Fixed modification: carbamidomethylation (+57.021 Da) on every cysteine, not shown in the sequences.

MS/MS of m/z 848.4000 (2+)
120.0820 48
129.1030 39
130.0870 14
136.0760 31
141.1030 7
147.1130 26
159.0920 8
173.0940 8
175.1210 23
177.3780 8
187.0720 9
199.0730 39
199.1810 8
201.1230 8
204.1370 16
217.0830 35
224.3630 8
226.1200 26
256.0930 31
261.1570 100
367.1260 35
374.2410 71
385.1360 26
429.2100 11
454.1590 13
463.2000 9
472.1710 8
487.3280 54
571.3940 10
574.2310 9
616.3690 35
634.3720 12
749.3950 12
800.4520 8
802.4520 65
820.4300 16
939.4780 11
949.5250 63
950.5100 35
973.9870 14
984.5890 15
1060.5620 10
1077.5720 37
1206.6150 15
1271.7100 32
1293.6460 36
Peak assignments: [(147.11, "y1"), (204.14, "y2"), (261.16, "y3"), (374.24, "y4"), (487.33, "y5"), (616.37, "y6"), (802.45, "y7"), (949.53, "y8"), (1077.57, "y9"), (1206.62, "y10"), (1293.65, "y11"), (187.07, "b2"), (129.10, "y1-H2O"), (130.09, "y1-NH3"), (1060.56, "y9-NH3"), (256.09, "b3-H2O"), (385.14, "b4-H2O"), (472.17, "b5-H2O"), (199.07, "internal SE-H2O"), (217.08, "internal SE"), (463.20, "internal FWE"), (120.08, "immonium F"), (159.09, "immonium W")]
Likeliest peptide: EGSESEQFWELLGGK
P(correct): 99%
Modifications: none; Theoretical neutral mass: 1694.7788 Da; Mass error: +3.9 ppm; Residues the ladder does not order: E1-G2, S3-E4

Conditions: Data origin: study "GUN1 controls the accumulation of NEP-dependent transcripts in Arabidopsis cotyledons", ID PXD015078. This sample is of Arabidopsis thaliana origin. Experimental condition: strain: Col-0; genotype: wild type; material: seedlings (cotyledons); treatment: lincomycin; time: 6 days after sowing; extract: soluble protein fraction. The proteins were cleaved with trypsin. For these measurements the instrument was Q Exactive.